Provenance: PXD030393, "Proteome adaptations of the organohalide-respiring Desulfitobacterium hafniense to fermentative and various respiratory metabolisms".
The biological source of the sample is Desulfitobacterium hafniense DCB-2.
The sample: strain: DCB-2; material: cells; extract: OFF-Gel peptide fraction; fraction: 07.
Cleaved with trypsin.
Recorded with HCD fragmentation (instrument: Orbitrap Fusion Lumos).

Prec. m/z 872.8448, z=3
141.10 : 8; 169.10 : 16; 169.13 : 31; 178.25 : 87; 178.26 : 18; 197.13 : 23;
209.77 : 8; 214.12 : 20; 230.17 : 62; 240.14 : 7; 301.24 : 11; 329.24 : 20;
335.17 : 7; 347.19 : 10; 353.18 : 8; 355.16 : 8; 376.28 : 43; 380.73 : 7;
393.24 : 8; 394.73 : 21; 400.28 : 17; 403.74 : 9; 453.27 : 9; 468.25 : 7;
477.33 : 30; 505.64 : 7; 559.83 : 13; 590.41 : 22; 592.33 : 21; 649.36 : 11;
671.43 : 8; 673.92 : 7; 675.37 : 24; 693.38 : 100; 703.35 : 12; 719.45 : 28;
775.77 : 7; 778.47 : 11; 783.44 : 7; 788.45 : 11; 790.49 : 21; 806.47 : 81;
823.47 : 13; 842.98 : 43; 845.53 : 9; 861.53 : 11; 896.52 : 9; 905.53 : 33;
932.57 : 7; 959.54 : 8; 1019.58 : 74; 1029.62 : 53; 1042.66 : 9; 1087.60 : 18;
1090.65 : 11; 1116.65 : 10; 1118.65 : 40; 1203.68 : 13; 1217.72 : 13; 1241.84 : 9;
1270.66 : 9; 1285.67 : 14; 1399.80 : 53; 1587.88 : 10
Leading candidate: [TMT6plex]-YAQTIVNVVPVSSPAAAELTK[TMT6plex] (99%)
Mods: a TMT 6/10/11-plex tag on the N-terminus and a TMT 6/10/11-plex tag on K21 | Monoisotopic mass: 2615.4940 Da | Protein match: Nucleotide sugar dehydrogenase (Dhaf_4504, B8FWK7) | Species: Desulfitobacterium hafniense
Peaks accounted for: 141.10 [int. PA-28] | 169.10 [int. PA] | 169.13 [int. VP-28] | 197.13 [int. VP] | 214.12 [int. VN] | 230.17 [intact tag] | 240.14 [int. PAA] | 376.28 [y1] | 393.24 [b1] | 468.25 [int. PVSSP] | 477.33 [y2] | 590.41 [y3] | 592.33 [b3] | 675.37 [b4-18] | 693.38 [b4] | 719.45 [y4] | 778.47 [a5] | 788.45 [b5-18] | 790.49 [y5] | 806.47 [b5] | 861.53 [y6] | 905.53 [b6] | 932.57 [y7] | 1019.58 [b7] | 1029.62 [y8] | 1090.65 [a8] | 1116.65 [y9] | 1118.65 [b8] | 1203.68 [y10] | 1217.72 [b9] | 1399.80 [y12]